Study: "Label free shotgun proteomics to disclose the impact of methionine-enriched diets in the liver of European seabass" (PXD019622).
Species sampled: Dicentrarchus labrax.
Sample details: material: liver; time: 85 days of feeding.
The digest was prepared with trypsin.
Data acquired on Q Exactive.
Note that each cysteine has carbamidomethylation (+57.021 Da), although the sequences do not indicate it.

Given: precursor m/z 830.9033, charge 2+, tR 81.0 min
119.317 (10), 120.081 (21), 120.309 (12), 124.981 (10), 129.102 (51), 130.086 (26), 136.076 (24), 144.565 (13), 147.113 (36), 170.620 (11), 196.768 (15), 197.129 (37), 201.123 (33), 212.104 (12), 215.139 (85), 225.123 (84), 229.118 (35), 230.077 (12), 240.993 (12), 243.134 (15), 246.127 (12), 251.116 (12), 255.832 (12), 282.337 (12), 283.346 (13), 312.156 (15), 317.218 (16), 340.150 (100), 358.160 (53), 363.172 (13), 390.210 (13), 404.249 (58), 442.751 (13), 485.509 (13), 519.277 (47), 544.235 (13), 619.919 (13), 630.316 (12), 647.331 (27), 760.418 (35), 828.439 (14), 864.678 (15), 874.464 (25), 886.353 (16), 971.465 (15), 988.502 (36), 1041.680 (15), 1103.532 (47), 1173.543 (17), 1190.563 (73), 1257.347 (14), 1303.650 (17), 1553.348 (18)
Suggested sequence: ELDLSDNNLQDSGLK (secure)
Modified residues: none
Chemical formula: C68H113N19O29
Monoisotopic mass: 1659.7952 Da
Cleavages seen: 12 of 14
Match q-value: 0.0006
Peak annotations:
ion	m/z
y1-H2O	129.10
y1-NH3	130.09
y1	147.11
internal LS	201.12
a2	215.14
b2-H2O	225.12
internal LD	229.12
internal DN	230.08
b2	243.13
y3	317.22
b3-H2O	340.15
b3	358.16
y4	404.25
y5	519.28
y6	647.33
y7	760.42
y8	874.46
y9	988.50
y10	1103.53
y11-NH3	1173.54
y11	1190.56
y12	1303.65